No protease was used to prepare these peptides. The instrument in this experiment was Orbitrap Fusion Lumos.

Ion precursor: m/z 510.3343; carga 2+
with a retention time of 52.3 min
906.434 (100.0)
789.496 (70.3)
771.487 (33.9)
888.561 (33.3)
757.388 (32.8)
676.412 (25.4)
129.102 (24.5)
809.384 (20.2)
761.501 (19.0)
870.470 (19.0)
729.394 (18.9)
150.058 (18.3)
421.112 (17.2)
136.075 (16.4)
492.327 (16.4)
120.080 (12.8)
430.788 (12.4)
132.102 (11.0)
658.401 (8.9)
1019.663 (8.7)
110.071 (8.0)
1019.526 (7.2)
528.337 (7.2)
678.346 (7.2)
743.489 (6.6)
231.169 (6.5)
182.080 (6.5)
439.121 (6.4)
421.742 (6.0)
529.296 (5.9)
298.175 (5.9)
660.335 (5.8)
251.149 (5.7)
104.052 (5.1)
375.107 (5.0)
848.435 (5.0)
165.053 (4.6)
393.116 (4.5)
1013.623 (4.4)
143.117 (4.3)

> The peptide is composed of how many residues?
Its length is 9 residues.

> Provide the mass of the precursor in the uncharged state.
The m/z less the proton mass (1.00728), all multiplied by 2, is 1018.654 Da.

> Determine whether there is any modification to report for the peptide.
Nope.

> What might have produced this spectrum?
KLLHPSLVL
Assignment confidence: 99%
Other possibilities: none close

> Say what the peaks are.
110.071 Imm-H | 132.102 y1+ | 231.169 y2+ | 298.175 internal PSL | 492.327 b4+ | 528.337 y5+ | 658.401 b6-H2O+ | 676.412 b6+ | 761.501 a7+ | 771.487 b7-H2O+ | 789.496 b7+ | 888.561 b8+ | 1019.663 parent+